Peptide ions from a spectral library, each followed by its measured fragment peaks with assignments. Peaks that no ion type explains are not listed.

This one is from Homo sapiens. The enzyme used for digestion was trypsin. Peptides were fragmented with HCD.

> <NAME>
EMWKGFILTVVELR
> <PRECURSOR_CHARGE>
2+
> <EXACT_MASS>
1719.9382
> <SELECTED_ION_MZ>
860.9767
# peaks
159.092 = 41 [imm(W)], 175.119 = 6 [y1], 233.095 = 7 [a2], 243.080 = 1 [b2-H2O], 261.090 = 10 [b2], 271.176 = 1 [y2-NH3]
288.203 = 15 [y2], 315.181 = 20 [int WK], 318.128 = 2 [int MW], 318.182 = 2 [int GFI], 333.193 = 1 [int KGF], 417.246 = 3 [y3]
429.158 = 4 [b3-H2O], 446.275 = 3 [int KGFI], 447.170 = 6 [b3], 516.316 = 5 [y4], 557.258 = 1 [b4-H2O], 575.265 = 1 [b4]
614.276 = 5 [b5-H2O], 615.385 = 6 [y5], 637.895 = 22 [y11²⁺], 716.431 = 17 [y6], 730.935 = 12 [y12²⁺], 751.357 = 2 [a6]
761.339 = 2 [b6-H2O], 779.356 = 5 [b6], 796.461 = 2 [y13²⁺], 829.513 = 31 [y7], 851.970 = 22 [precursor-H2O²⁺], 874.423 = 4 [b7-H2O]
892.432 = 3 [b7], 942.597 = 26 [y8], 1005.523 = 2 [b8], 1089.668 = 18 [y9], 1128.673 = 1 [y10-H2O], 1146.688 = 100 [y10]
1205.634 = 1 [b10], 1274.784 = 18 [y11], 1460.858 = 5 [y12]
Estimated probability: 0.99

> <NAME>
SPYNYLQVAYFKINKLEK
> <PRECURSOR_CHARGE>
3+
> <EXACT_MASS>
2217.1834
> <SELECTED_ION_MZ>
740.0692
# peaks
120.081 = 7 [imm(F)], 129.103 = 39 [y1-H2O], 136.076 = 100 [imm(Y)], 147.113 = 12 [y1], 157.097 = 52 [a2], 185.092 = 31 [b2]
233.128 = 13 [int PY-CO], 242.150 = 9 [int LQ], 250.118 = 7 [int YN-CO], 258.145 = 8 [y2-H2O], 261.124 = 7 [int PY], 278.114 = 33 [int YN]
330.145 = 9 [b3-H2O], 348.154 = 10 [b3], 391.195 = 10 [int NYL], 405.215 = 12 [int YLQ], 441.178 = 7 [int YNY], 462.194 = 11 [b4]
510.314 = 8 [y8²⁺], 591.847 = 12 [y9²⁺], 627.368 = 13 [y10²⁺], 631.375 = 11 [y5], 711.058 = 30 [y17³⁺], 711.394 = 63 [y17³⁺ M+1]
731.922 = 11 [y12-H2O²⁺], 732.414 = 12 [y12-NH3²⁺], 734.397 = 12 [precursor-NH3³⁺], 744.466 = 29 [y6], 797.470 = 47 [y13²⁺], 872.554 = 23 [y7]
879.002 = 25 [y14²⁺], 879.500 = 44 [y14²⁺ M+1], 936.023 = 73 [y15²⁺], 1017.551 = 50 [y16²⁺], 1018.053 = 74 [y16²⁺ M+1], 1019.620 = 29 [y8]
1182.691 = 10 [y9], 1183.693 = 13 [y9 M+1], 1253.720 = 38 [y10]
Estimated probability: 0.99